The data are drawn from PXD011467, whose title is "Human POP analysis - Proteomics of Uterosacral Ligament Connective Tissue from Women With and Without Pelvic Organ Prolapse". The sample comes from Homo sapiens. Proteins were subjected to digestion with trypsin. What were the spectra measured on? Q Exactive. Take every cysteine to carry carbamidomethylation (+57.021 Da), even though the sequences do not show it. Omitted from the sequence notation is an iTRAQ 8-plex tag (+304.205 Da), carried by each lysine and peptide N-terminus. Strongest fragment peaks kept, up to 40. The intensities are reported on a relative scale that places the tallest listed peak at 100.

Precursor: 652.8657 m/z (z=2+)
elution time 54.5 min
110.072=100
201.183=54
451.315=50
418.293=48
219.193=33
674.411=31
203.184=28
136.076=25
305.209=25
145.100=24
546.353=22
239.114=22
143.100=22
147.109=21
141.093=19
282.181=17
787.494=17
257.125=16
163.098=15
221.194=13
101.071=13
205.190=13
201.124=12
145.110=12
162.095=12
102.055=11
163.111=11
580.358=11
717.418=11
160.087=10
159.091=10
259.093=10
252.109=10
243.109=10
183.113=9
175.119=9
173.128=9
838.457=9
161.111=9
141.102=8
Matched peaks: y2 +HT at 257.125 | b1 +L at 418.293 | b2 +Q at 546.353 | b3 +Q at 674.411 | b4 +L at 787.494 | y1-H2O at 102.055 | y2-H2O at 239.114 | Imm-Q at 101.071 | Imm-H at 110.072 | cleaved tag at 305.209
Leading candidate: LQQLFNHT
Confidence in the match: confident, 98%
Modifications: only the fixed ones
Calculated monoisotopic mass: 1303.7191 Da
Error: -1.8 ppm
Matched intensity: 38%
Bonds covered: 5 of 7
Precursor neutral mass: 1303.717 Da
Residues the ladder does not order: F5-N6, H7-T8